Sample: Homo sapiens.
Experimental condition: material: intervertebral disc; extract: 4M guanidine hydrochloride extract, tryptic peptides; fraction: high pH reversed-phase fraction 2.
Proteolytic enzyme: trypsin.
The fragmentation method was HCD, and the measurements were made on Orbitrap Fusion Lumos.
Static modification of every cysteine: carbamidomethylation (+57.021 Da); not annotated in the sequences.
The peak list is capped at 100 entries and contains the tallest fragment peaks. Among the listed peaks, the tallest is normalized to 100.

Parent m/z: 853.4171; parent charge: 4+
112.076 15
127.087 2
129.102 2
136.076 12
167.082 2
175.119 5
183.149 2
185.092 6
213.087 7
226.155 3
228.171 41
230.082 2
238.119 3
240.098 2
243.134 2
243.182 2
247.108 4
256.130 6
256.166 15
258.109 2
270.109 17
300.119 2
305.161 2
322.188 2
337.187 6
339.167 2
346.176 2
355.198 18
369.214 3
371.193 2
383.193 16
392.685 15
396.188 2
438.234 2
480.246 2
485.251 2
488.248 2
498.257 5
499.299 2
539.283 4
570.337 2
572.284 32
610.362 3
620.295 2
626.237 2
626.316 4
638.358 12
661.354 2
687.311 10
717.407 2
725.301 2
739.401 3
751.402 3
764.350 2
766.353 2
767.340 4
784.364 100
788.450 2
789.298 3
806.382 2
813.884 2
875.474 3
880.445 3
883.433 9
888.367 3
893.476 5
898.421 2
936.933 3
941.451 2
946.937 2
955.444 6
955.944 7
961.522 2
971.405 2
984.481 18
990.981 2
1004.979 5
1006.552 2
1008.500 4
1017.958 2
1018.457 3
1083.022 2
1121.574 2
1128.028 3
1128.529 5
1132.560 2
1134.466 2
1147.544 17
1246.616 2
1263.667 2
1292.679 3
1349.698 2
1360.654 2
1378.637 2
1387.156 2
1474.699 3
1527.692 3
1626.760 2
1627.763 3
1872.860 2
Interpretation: K(+27.99)VPDGLPSALEQLYMEHNNVYTVPDSYFR
Reliability: unlikely
Other possibilities: (+27.99)-KVPDGLPSALEQLYMEHNNVYTVPDSYFR, unlikely; KVPDGLPS(+27.99)ALEQLYMEHNNVYTVPDSYFR, unlikely
Localization is not certain.
Measured neutral mass: 3409.639 Da
Explained peaks, assuming the first:
ion	m/z
y(1)	175.12
y(2)	322.19
y(3)	485.25
y(4)	572.28
y(5)	687.31
y(6)	784.36
y(6)²⁺	392.69
y(7)	883.43
y(8)	984.48
y(9)	1147.54
y(10)	1246.62
y(11)	1360.65
y(12)	1474.70
y(13)²⁺	806.38
y(16)²⁺	1017.96
y(23)²⁺	1387.16
b(2)	256.17
b(6)	638.36
b(9)	893.48
b(10)	1006.55
b(12)	1263.67
b(19)²⁺	1083.02
b(20)²⁺	1132.56
y(2)-NH3	305.16
y(6)-H2O	766.35
y(6)-NH3	767.34
y(23)-NH3²⁺	1378.64
b(9)-H2O²⁺	438.23
a(1)	129.10
a(2)	228.17
int(PS-H2O)	167.08
int(PS)	185.09
int(PD)	213.09
int(PSA-H2O)	238.12
int(EQ-H2O)	240.10
int(LE)	243.13
int(PSA)	256.13
int(EQ)	258.11
int(PDG)	270.11
int(PDS)	300.12
int(GLPS)	355.20
int(LPSA)	369.21
int(LEQ)	371.19
int(PDGL)	383.19
int(PDGLP)	480.25
int(PSALE)	498.26
int(PSALEQ)	626.32
immonium Y	136.08
y(16)²⁺ M+1	1018.46